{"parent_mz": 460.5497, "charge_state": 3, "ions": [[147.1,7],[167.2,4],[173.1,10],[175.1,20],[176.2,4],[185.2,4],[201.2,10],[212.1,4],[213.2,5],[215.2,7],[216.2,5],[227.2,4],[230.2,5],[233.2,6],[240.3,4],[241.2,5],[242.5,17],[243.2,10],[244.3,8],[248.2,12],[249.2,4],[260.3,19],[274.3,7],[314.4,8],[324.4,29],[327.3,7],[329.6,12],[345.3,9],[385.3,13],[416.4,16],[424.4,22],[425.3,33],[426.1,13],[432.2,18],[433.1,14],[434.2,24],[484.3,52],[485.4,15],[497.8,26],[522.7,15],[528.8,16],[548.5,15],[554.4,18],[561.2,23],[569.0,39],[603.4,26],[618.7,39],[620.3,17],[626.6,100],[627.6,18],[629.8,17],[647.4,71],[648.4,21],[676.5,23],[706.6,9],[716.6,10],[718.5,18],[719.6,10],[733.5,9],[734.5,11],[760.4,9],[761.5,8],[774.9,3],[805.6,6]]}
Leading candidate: KDNDFIYH[Carbamidomethyl]DR (tentative, 55%); KDNDFIYHD[Carbamidomethyl]R (doubtful, 20%)
Too few site-determining ions to place the modification firmly.
Precursor neutral mass: 1378.627 Da
Interpreted peaks, taking the likeliest candidate: y1 175.1, y3 484.3, y4 647.4, y4^2+ 324.4, y5 760.4, y8^2+ 569.0, y9^2+ 626.6, b5 620.3, b6 733.5, b9^2+ 603.4, b2-NH3 227.2, y3 isotope 485.4, y4 isotope 648.4

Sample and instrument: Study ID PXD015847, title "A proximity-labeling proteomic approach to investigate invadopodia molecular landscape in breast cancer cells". The sample under study is from Homo sapiens. Proteins were digested with trypsin. Note that the instrument was LTQ Orbitrap Velos. Fragments were measured at unit resolution, so match them within 0.5 m/z.